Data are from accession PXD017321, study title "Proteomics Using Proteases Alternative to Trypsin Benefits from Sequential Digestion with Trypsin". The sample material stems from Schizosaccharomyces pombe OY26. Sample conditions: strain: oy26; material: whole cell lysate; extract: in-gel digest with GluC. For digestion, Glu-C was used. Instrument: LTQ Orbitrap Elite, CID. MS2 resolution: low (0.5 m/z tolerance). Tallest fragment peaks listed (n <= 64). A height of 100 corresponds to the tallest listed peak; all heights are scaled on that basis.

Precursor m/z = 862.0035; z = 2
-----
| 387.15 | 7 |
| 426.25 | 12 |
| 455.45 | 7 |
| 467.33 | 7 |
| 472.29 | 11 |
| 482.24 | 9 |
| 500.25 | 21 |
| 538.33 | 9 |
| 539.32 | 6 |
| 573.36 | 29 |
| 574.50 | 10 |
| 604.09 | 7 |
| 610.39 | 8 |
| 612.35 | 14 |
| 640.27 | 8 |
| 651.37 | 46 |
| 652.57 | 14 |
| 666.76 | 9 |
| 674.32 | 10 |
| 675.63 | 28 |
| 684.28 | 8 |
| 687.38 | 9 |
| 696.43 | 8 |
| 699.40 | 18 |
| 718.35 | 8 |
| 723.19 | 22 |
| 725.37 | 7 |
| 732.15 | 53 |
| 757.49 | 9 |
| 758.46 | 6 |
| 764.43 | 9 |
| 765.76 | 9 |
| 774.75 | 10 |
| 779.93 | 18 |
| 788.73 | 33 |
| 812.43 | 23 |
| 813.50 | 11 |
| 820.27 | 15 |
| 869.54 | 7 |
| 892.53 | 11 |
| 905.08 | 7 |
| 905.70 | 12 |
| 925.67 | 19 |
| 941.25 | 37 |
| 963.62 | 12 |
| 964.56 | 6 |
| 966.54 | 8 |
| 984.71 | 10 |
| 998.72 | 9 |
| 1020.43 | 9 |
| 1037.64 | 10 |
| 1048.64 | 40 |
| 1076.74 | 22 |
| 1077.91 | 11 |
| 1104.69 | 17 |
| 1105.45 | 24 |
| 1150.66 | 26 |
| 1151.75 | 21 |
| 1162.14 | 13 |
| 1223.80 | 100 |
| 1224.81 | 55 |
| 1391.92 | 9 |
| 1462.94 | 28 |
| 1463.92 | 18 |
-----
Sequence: ASDLLPQIQAIKLAIE
Confidence: 99%
Molecular formula: C78H135N19O24
Error: -0.2 ppm
Backbone bonds with an ion: 9 of 15
Source protein: 13 kDa ribonucleoprotein-associated protein (snu13, O74690)
Protein positions: 106-121
Protein's organism: Schizosaccharomyces pombe
Order not fixed by the main ion series: A1-L4, P6-Q7, I8-Q9, K12-L13
Matched peaks: 1223.80 = y11, 1224.81 = y11 13C, 732.15 = b14++, 788.73 = b15++, 573.36 = y5, 1462.94 = b14, 1150.66 = b11, 500.25 = b5, 1151.75 = b11 13C, 1463.92 = b14 13C, 612.35 = y11++, 472.29 = a5, 1037.64 = b10, 574.50 = y5 13C, 757.49 = y7, 1391.92 = b13, 998.72 = y9, 482.24 = b5-H2O, 696.43 = b13++, 966.54 = b9, 725.37 = b7, 387.15 = b4